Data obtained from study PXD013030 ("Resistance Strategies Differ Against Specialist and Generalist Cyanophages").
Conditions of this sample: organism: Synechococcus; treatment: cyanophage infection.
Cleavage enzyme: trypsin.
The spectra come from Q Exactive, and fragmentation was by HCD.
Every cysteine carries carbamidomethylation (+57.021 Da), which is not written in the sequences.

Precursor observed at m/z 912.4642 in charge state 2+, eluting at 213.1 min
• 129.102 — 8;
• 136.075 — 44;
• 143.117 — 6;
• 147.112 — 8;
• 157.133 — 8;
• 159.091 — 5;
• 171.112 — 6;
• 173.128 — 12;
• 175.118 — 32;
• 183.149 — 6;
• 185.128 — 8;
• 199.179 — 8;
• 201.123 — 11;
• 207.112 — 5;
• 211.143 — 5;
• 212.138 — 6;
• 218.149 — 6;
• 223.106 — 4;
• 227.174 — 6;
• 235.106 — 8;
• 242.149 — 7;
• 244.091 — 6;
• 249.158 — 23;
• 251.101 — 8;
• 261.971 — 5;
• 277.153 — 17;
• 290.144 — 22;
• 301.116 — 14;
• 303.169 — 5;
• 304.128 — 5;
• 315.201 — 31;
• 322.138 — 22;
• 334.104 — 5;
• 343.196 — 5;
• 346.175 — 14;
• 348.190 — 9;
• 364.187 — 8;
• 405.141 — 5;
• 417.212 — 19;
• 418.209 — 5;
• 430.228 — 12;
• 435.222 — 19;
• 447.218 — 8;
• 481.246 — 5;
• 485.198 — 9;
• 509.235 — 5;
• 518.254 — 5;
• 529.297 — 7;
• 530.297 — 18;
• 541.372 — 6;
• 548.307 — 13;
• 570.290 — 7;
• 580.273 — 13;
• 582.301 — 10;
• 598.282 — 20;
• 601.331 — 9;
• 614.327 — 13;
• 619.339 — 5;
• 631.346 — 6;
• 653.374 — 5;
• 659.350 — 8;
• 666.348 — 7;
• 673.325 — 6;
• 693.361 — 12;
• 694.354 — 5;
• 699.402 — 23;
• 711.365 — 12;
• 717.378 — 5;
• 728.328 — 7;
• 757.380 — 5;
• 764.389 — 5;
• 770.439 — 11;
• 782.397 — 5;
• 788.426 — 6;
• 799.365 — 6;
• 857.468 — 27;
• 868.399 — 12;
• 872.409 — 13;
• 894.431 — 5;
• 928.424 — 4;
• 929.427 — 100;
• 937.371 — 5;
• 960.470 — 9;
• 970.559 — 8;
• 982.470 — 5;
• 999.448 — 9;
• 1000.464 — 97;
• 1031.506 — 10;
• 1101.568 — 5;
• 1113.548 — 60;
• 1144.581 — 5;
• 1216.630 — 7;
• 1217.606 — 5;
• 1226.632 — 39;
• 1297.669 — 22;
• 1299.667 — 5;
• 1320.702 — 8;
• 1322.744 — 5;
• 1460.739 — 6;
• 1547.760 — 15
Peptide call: YISYALLAGDAS[Dehydrated]VLDDR [likely]; or YISYALLAGD[Dehydrated]ASVLDDR [long shot]; or YISYALLAGDASVLD[Dehydrated]DR [long shot]
Assignments (first sequence): y1+ at 175.118, y2+ at 290.144, y4+ at 518.254, y7+ at 757.380, y8+ at 872.409, y9+ at 929.427, y10+ at 1000.464, y11+ at 1113.548, y12+ at 1226.632, y13+ at 1297.669, y14+ at 1460.739, y15+ at 1547.760, b2+ at 277.153, b3+ at 364.187, b5+ at 598.282, b6+ at 711.365, b3-H2O+ at 346.175, b4-H2O+ at 509.235, b5-H2O+ at 580.273, b6-H2O+ at 693.361, a2+ at 249.158, a5+ at 570.290, int AL-CO at 157.133, int IS-CO at 173.128, int AL at 185.128, int LL-CO at 199.179, int IS at 201.123, int YA-CO at 207.112, int SY-CO at 223.106, int LL at 227.174, int YA at 235.106, int LAG at 242.149, int AGD at 244.091, int SY at 251.101, int SYA-H2O at 304.128, int SYA at 322.138, int YAL at 348.190, int ISYA at 435.222, Y immonium at 136.075